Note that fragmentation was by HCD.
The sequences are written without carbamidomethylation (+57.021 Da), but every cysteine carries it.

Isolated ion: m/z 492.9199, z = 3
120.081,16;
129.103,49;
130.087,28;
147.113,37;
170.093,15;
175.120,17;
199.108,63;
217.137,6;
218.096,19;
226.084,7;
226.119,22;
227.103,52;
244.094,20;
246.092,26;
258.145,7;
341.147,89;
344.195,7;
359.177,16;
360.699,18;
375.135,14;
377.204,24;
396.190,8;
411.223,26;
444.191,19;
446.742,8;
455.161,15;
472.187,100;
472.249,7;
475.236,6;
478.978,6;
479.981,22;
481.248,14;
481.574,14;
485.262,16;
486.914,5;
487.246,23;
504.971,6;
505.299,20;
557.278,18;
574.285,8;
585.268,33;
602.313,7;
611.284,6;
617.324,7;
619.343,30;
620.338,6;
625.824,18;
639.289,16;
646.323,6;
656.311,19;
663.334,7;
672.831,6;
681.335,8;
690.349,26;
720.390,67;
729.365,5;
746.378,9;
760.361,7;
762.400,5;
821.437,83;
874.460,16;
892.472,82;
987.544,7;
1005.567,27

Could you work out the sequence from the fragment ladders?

Precursor m/z 492.9199 at 3+ works out to 1475.738 Da neutral mass.

The y-ion series, read from the C-terminus, with a start of 19.018 (water plus a proton):
y1 147.113: +128.095 = K
y3 377.204: +230.091 = a gap (could be E + T, or M + V, in either order)
y4 505.299: +128.095 = K
y5 619.343: +114.044 = N
y6 720.390: +101.047 = T
y7 821.437: +101.047 = T
y8 892.472: +71.035 = A
y9 1005.567: +113.095 = L/I
Remaining mass between the last y ion and MH+: 471.18 = a stretch of undetermined residues

b series, N-terminal residue first, counted from a proton (1.007):
b2 227.103: +226.096 = a gap (could be E + P, in either order)
b3 341.147: +114.044 = N
b4 472.187: +131.040 = M
b5 585.268: +113.081 = L/I
b6 656.311: +71.043 = A

So far the sequence reads [226.096]NMLATTNK[230.091]K, with masses in place of the unread parts. L = Leu or Ile.

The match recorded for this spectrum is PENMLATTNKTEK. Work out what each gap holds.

The gap of 226.096 is PE, calculated 226.095.
The gap of 230.091 is TE, calculated 230.090.
Peptide mass: 1475.729 Da (calculated).

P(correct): 99%
Fragment matches: 129.103 y1-18, 130.087 y1-17, 147.113 y1, 199.108 a2, 218.096 internal NM-28, 226.084 internal EN-18, 227.103 b2, 244.094 internal EN, 246.092 internal NM, 258.145 y2-18, 341.147 b3, 344.195 internal TNK, 359.177 internal NML, 360.699 y6^2+, 375.135 internal ENM, 377.204 y3, 411.223 y7^2+, 444.191 a4, 446.742 y8^2+, 455.161 b4-17, 472.187 b4, 486.914 precursor-18^3+, 487.246 precursor-17^3+, 505.299 y4, 557.278 a5, 585.268 b5, 602.313 y5-17, 619.343 y5, 625.824 y11^2+, 639.289 b6-17, 656.311 b6, 681.335 y12-18^2+, 690.349 y12^2+, 720.390 y6, 821.437 y7, 874.460 y8-18, 892.472 y8, 987.544 y9-18, 1005.567 y9